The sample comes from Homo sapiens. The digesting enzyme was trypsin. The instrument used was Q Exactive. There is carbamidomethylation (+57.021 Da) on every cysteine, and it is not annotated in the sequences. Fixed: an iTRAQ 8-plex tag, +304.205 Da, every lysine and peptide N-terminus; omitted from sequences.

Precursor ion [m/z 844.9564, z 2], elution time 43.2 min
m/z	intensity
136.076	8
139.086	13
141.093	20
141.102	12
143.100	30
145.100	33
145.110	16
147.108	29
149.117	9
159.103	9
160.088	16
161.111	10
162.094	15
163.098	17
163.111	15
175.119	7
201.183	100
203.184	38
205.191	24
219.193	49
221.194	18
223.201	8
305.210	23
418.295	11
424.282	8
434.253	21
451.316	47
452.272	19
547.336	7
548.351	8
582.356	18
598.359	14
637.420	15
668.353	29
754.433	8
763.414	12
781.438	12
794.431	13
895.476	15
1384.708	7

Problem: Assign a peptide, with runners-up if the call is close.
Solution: FSEINPDMK
Confidence: firm

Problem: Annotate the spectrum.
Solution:
ion	m/z
y1	451.316
y2	582.356
y4	794.431
b3	668.353
b4	781.438
b5	895.476
a1	424.282
tag ion	305.210

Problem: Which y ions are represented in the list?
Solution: y1, y2 and y4.

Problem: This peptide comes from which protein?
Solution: Adhesion G protein-coupled receptor E5 (ADGRE5, P48960), residues 722 to 730.